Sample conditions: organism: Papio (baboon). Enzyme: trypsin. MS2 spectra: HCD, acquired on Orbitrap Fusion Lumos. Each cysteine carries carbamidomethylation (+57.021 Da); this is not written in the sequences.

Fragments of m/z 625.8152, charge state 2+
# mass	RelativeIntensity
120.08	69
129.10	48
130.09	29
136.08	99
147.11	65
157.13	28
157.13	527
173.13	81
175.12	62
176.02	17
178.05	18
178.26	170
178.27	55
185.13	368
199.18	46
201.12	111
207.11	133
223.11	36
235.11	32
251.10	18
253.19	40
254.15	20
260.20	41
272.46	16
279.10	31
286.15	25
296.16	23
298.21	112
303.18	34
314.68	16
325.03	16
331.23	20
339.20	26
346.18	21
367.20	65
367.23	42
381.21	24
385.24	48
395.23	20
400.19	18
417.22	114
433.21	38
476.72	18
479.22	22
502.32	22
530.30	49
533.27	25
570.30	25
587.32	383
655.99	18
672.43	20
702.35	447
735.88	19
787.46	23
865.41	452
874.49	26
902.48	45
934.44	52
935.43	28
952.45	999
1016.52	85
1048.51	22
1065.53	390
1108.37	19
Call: SFNDDAVLIEK (confidence 0.90)
Precursor mass error: -2.5 ppm; Share of listed intensity explained: 9%; Bonds covered: 6 of 10; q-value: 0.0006; Measured neutral mass: 1249.616 Da
Peak annotations: 120.08 (imm. F) | 129.10 (y1-H2O) | 130.09 (y1-NH3) | 147.11 (y1) | 207.11 (a2) | 235.11 (b2) | 502.32 (y4) | 672.43 (y6) | 787.46 (y7) | 902.48 (y8) | 1016.52 (y9)